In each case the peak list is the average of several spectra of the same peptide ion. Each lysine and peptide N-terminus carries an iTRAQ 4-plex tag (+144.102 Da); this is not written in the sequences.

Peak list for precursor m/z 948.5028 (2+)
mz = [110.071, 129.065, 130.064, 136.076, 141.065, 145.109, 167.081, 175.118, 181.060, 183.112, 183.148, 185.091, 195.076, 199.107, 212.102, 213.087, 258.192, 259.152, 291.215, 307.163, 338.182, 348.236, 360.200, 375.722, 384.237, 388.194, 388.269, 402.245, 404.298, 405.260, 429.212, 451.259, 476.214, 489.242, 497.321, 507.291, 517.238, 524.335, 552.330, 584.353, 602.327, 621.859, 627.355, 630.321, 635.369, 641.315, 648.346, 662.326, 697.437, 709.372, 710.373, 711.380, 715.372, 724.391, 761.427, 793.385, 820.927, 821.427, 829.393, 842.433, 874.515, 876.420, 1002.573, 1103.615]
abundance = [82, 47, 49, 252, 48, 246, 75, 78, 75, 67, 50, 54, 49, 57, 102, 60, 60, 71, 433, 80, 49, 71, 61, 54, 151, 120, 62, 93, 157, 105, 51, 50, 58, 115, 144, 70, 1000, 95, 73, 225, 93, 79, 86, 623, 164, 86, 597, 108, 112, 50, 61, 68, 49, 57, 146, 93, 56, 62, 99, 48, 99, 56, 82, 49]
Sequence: NEEIYTQLLPNVYR (confidence 0.99)
Formula: C83[13C]3H134N21[15N]O26
Theoretical neutral mass: 1894.9911 Da
Explained intensity: 50%
Bond coverage: 11 of 13
Order not shown by the fragments: P10-V12
Peak labels: 136.076 -> imm(Y) | 145.109 -> cleaved tag | 175.118 -> y1+ | 212.102 -> internal-PN | 259.152 -> b1+ | 338.182 -> y2+ | 360.200 -> a2+ | 388.194 -> b2+ | 489.242 -> a3+ | 517.238 -> b3+ | 602.327 -> a4+ | 630.321 -> b4+ | 648.346 -> y5+ | 761.427 -> y6+ | 793.385 -> b5+ | 874.515 -> y7+ | 876.420 -> b6-H2O+ | 1002.573 -> y8+ | 1103.615 -> y9+

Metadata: The sample was obtained from Plasmodium falciparum. Tandem mass spectra were obtained by HCD.